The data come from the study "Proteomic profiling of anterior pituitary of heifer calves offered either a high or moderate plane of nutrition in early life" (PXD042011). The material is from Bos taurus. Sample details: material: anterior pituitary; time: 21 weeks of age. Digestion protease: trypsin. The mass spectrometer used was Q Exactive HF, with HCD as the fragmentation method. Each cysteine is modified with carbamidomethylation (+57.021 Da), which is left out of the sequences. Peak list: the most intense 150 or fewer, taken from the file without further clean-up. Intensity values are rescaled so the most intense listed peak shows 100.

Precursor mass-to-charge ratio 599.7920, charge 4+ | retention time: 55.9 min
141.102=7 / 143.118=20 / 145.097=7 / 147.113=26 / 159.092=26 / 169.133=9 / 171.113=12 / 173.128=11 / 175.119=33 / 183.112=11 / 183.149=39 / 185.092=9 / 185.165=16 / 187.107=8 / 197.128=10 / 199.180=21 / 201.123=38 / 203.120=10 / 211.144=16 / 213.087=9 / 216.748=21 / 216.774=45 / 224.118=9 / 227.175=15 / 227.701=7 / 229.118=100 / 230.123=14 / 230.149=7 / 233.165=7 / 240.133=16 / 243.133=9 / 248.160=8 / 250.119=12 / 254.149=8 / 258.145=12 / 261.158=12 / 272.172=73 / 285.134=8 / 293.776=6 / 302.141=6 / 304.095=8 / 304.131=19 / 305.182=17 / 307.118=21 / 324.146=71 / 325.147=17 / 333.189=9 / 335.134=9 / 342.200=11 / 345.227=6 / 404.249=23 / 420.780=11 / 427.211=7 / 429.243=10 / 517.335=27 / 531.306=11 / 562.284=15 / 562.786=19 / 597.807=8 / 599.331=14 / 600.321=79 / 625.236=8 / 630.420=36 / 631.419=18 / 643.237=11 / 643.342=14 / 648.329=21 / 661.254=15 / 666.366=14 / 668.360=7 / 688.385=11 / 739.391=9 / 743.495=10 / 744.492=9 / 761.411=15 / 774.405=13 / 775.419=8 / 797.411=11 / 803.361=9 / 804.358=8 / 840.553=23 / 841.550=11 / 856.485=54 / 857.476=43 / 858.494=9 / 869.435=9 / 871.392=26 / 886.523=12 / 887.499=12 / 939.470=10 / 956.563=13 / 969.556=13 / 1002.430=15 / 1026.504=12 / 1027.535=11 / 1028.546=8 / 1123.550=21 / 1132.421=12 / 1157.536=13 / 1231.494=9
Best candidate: FHDSSSPLMVTAPSAEAHWAVR (near certain, 99%)
Mods: none | Formula: C106H158N30O32S | Theoretical neutral mass: 2395.1379 Da | Explained intensity: 16% | Organism: Bos taurus | Observed mass: 2395.139 Da | Order taken from the database: F1-H2, D3-S6, P7-L8, A15-E16, A20-V21
Matched peaks:
159.092 → imm W
175.119 → y_1
285.134 → b_2
345.227 → y_3
531.306 → y_4
562.284 → y_10++
562.786 → y_10++ M+1
597.807 → y_11++
643.237 → b_6-H2O
648.329 → y_12++
661.254 → b_6
668.360 → y_5
739.391 → y_6
871.392 → b_8
939.470 → y_8
1002.430 → b_9
1026.504 → y_9
1123.550 → y_10